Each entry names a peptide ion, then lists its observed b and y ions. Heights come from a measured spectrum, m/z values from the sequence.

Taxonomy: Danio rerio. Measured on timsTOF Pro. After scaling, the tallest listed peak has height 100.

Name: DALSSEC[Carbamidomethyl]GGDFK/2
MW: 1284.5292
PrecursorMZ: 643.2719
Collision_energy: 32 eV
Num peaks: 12
294.181 28 y2
300.155 28 b3
387.187 28 b4
409.208 19 y3
466.230 27 y4
523.251 24 y5
683.282 36 y6
812.324 12 y7
820.314 20 b8
899.356 26 y8
986.388 100 y9
1099.472 19 y10

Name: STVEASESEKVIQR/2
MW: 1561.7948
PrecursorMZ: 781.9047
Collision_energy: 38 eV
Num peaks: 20
288.155 38 b3
303.178 73 y2
416.262 93 y3
417.198 100 b4
488.235 43 b5
515.330 55 y4
575.267 50 b6
643.425 30 y5
704.310 28 b7
772.468 11 y6
791.342 63 b8
859.500 57 y7
920.384 26 b9
988.542 54 y8
1048.479 37 b10
1075.574 69 y9
1146.611 20 y10
1147.548 42 b11
1260.632 39 b12
1275.654 24 y11

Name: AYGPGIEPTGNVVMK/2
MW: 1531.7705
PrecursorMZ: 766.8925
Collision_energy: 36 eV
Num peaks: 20
278.153 52 y2
292.129 29 b3
377.222 62 y3
389.182 8 b4
446.203 30 b5
476.290 37 y4
559.287 8 b6
590.333 48 y5
647.354 56 y6
688.330 73 b7
748.402 30 y7
845.455 100 y8
886.430 44 b9
974.498 79 y9
1057.495 30 b11
1087.582 58 y10
1144.603 39 y11
1156.563 8 b12
1241.656 35 y12
1298.677 8 y13

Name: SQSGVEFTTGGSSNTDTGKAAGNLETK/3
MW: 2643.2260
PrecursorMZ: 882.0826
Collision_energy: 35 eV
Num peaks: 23
216.098 86 b2
248.160 75 y2
303.130 88 b3
360.151 67 b4
459.220 65 b5
545.299 86 y11(2+)
588.262 96 b6
604.330 100 y5
732.389 58 y7
735.331 44 b7
797.389 72 y16(2+)
803.426 84 y8
825.900 91 y17(2+)
836.378 35 b8
854.411 70 y18(2+)
904.935 39 y19(2+)
937.426 84 b9
955.458 49 y20(2+)
992.448 16 b21(2+)
994.448 21 b10
1028.993 54 y21(2+)
1093.514 70 y22(2+)
1215.075 19 y25(2+)

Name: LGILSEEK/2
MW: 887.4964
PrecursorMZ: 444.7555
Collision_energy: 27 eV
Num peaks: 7
276.155 21 y2
284.197 21 b3
405.198 45 y3
492.230 97 y4
605.314 95 y5
718.398 23 y6
775.420 100 y7

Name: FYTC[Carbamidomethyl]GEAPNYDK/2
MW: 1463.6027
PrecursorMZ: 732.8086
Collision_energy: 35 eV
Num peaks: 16
262.140 39 y2
311.139 100 b2
412.187 51 b3
425.203 90 y3
539.246 13 y4
572.217 37 b4
629.239 57 b5
636.299 65 y5
707.336 24 y6
758.281 15 b6
829.319 11 b7
836.378 11 y7
893.400 32 y8
1053.431 28 y9
1154.478 25 y10
1203.478 11 b10

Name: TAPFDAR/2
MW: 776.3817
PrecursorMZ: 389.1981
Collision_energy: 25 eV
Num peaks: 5
246.156 93 y2
361.183 100 y3
508.251 68 y4
605.304 53 y5
676.341 11 y6

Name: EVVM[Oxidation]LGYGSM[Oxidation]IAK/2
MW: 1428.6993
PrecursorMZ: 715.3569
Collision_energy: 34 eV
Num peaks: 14
218.150 47 y2
229.118 62 b2
328.187 52 b3
331.234 29 y3
475.222 100 b4
565.301 36 y5
588.306 45 b5
622.323 53 y6
645.328 35 b6
785.386 16 y7
842.408 44 y8
955.492 48 y9
1102.527 26 y10
1201.596 25 y11